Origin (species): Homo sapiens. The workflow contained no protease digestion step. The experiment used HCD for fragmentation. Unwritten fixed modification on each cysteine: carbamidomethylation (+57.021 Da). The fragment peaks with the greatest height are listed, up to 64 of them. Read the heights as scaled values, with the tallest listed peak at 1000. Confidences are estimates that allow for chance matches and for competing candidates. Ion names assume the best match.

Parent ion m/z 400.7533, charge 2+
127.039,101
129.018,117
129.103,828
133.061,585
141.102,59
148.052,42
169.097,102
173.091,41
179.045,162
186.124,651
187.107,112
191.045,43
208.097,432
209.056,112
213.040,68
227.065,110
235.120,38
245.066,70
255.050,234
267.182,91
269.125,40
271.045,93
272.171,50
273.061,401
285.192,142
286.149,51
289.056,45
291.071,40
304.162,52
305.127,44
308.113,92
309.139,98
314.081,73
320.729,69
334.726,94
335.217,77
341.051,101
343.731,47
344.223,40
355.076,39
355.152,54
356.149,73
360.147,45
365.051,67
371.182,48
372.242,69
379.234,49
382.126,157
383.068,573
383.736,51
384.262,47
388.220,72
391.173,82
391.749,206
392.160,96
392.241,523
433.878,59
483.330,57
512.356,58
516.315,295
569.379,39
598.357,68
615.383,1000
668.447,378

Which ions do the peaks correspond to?
133.061 y1; 169.097 b2-NH3; 186.124 b2; 267.182 b3-H2O; 285.192 b3; 334.726 b7++; 372.242 y7++; 384.262 internal VKVG; 388.220 y4; 391.749 prec-H2O++; 392.241 prec-NH3++; 512.356 b5; 516.315 y5; 569.379 b6; 598.357 y6-NH3; 615.383 y6; 668.447 b7

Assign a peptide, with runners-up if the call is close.
GKVKVGVN (near certain, 99%)

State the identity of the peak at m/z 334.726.
m/z 334.726 represents b7++, namely the first 7 residues (GKVKVGV), charge 2+.

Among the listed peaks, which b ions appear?
b2, b3, b5, b6 and b7.

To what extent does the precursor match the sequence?
The m/z calculates to 400.7531, so the error is +0.6 ppm.

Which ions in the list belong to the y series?
y1, y4, y5, y6 and y7.